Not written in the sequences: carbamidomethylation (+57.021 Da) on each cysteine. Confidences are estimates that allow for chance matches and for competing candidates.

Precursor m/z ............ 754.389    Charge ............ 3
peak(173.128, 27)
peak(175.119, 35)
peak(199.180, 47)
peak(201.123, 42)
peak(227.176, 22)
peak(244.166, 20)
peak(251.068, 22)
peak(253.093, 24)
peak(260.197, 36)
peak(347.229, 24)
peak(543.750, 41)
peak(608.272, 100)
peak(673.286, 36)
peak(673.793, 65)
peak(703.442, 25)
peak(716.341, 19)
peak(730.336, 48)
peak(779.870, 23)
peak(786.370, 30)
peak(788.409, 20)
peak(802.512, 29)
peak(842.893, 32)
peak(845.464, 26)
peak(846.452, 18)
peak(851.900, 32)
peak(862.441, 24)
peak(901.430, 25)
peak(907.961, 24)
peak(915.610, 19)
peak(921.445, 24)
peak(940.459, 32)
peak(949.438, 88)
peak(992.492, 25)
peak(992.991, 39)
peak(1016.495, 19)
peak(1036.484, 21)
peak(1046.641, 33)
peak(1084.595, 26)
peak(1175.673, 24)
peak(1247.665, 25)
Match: TREGNDLYHEMIVSGVISLK
Conf.: very strong, 99%
Explained intensity: 63%
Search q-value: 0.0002
Labelled peaks: int IS-CO at 173.128; int IS at 201.123; y2 at 260.197; y3 at 347.229; b9²⁺ at 543.750; b10²⁺ at 608.272; b6 at 673.286; b11²⁺ at 673.793; y7 at 703.442; b12²⁺ at 730.336; b13²⁺ at 779.870; b7 at 786.370; y8 at 802.512; b15-H2O²⁺ at 842.893; b15²⁺ at 851.900; b16²⁺ at 901.430; a8 at 921.445; b8 at 949.438; b18-H2O²⁺ at 992.492; b18-H2O²⁺ 13C at 992.991; y11 at 1175.673

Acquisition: Taxon: Pocillopora acuta. Experimental condition: material: whole larvae (pool of 10); time: planula larva. The peptides come from proteins digested with trypsin. The fragmentation method was HCD, and the measurements were made on Q Exactive HF.